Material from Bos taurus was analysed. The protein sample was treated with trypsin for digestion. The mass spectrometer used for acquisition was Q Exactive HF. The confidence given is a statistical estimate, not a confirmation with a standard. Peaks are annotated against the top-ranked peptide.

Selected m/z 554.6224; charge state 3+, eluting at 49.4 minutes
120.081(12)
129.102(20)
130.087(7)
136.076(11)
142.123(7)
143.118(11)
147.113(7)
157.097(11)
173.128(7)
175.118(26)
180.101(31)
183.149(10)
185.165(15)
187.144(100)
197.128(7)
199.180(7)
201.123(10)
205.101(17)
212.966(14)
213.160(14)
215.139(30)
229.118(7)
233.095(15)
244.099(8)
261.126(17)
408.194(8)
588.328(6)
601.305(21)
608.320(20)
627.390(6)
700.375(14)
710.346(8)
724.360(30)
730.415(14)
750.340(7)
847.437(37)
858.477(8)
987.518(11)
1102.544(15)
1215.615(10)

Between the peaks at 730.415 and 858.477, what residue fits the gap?
The two peaks differ by 128.062; this matches glutamine (Q), residue mass 128.059.

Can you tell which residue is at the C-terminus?
R = arginine.

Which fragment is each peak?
{"175.12": "y1", "730.42": "y6", "858.48": "y7", "987.52": "y8", "1102.54": "y9", "1215.62": "y10", "608.32": "y10^2", "724.36": "y12^2", "215.14": "b2", "197.13": "b2-H2O", "187.14": "a2", "201.12": "internal-LD-CO", "205.10": "internal-TM-CO", "229.12": "internal-LD", "233.10": "internal-TM"}

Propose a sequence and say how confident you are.
TITMLDEQGEQLKR
Chance of being right: 0.99

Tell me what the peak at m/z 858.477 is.
m/z 858.477: y7, the last 7 residues (QGEQLKR), charge 1+.

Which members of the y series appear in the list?
y1, y6, y7, y8, y9, y10 and y12.